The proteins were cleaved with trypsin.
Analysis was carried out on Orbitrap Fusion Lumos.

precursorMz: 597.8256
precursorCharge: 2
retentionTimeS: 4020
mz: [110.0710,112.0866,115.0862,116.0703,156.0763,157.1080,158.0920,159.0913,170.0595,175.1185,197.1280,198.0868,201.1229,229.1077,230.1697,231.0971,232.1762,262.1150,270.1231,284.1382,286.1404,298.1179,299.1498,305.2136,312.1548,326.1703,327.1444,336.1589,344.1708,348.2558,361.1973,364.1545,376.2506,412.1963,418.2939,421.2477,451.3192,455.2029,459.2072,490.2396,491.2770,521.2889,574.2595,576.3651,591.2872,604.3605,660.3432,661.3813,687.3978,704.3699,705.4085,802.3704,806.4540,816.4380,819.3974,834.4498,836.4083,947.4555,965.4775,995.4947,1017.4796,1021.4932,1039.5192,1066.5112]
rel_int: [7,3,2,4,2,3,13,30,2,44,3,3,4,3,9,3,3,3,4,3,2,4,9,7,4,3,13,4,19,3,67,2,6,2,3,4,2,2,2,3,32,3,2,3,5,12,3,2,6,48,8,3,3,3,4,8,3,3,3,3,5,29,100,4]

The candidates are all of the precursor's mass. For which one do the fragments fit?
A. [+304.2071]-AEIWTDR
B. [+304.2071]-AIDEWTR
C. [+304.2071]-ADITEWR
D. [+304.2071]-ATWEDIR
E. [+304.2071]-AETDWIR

Candidate C.

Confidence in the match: secure, 99%
What each peak is:
m/z 112.0866: immonium R-NH3
m/z 157.1080: y1-H2O
m/z 158.0920: y1-NH3
m/z 159.0913: immonium W
m/z 175.1185: y1
m/z 231.0971: internal TE
m/z 305.2136: whole tag
m/z 344.1708: y2-NH3
m/z 348.2558: a1
m/z 361.1973: y2
m/z 376.2506: b1
m/z 459.2072: internal DITE
m/z 490.2396: y3
m/z 491.2770: b2
m/z 574.2595: y4-NH3
m/z 576.3651: a3
m/z 591.2872: y4
m/z 604.3605: b3
m/z 687.3978: b4-H2O
m/z 704.3699: y5
m/z 705.4085: b4
m/z 802.3704: y6-NH3
m/z 806.4540: a5
m/z 816.4380: b5-H2O
m/z 819.3974: y6
m/z 834.4498: b5